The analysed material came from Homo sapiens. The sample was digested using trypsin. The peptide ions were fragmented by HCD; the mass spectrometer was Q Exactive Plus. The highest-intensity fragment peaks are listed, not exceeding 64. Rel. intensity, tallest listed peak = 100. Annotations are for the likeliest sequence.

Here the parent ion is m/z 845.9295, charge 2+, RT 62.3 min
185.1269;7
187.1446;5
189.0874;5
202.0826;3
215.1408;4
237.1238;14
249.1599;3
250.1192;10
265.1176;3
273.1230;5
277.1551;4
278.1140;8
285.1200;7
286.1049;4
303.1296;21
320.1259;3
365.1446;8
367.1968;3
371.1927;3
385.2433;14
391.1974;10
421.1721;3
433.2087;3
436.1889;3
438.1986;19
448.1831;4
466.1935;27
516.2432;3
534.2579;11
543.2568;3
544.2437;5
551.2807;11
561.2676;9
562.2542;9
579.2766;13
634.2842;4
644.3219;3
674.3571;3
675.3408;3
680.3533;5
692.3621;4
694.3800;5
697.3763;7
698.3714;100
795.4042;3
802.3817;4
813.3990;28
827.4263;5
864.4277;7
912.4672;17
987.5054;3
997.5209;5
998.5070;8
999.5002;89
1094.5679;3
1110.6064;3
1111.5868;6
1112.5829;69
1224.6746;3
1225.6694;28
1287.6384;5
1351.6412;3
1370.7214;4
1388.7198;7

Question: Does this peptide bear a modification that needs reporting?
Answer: Yes. Reportable: a heavy SILAC label on R15.

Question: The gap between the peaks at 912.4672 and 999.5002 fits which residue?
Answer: A gap of 87.0330 fits serine (S), residue mass 87.0320.

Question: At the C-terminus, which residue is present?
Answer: That is arginine (R).

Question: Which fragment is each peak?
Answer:
- y1, 185.13
- b2, 189.09
- int(SN), 202.08
- int(YL-CO), 249.16
- int(NY-CO), 250.12
- int(YL), 277.16
- int(NY), 278.11
- b3-H2O, 285.12
- b3-NH3, 286.10
- b3, 303.13
- int(SNY), 365.14
- y3, 385.24
- int(NYL), 391.20
- a4, 438.20
- b4-H2O, 448.18
- b4, 466.19
- a5, 551.28
- b5-H2O, 561.27
- b5-NH3, 562.25
- b5, 579.28
- b6-H2O, 674.36
- b6-NH3, 675.34
- b6, 692.36
- y6, 698.37
- y14++, 795.40
- y7, 813.40
- y8, 912.47
- y9, 999.50
- y10-H2O, 1094.57
- y10, 1112.58
- y11, 1225.67
- y12-H2O, 1370.72
- y12, 1388.72

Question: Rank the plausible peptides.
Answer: TSNYLISVDPTDLSR[Label:13C(6)15N(4)]
Estimated confidence: near certain, 99%
Alternatives: none close